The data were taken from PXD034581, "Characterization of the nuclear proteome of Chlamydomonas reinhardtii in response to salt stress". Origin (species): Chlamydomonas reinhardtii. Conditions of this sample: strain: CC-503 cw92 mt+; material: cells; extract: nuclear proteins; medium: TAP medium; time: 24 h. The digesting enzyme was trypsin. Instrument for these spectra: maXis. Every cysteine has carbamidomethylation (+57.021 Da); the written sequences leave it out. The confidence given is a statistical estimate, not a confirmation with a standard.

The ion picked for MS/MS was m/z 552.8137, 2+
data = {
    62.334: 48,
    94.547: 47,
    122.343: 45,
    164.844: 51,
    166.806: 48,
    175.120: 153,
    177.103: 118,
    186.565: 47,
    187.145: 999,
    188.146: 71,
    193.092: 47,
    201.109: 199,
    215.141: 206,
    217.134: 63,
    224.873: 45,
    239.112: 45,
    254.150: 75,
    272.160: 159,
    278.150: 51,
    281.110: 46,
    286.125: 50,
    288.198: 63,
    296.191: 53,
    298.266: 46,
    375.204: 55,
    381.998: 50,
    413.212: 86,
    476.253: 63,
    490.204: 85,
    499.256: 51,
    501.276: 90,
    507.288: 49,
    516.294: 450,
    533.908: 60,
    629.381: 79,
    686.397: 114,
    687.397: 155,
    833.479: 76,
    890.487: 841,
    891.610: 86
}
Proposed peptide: TLGFGLPMLR
Confidence: firm, 99%
PTMs: none; Calculated mass: 1103.6161 Da; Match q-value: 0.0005; Organism: Chlamydomonas reinhardtii; Measured neutral mass: 1103.613 Da; Order not shown by the fragments: T1-L2, F4-G5
Labelled peaks:
y(1): 175.120
y(2): 288.198
y(4): 516.294
y(5): 629.381
y(7): 833.479
y(8): 890.487
b(2): 215.141
b(3): 272.160
b(5): 476.253
b(7): 686.397
b(3)-H2O: 254.150
a(2): 187.145
internal LGFG: 375.204
a(2) 13C: 188.146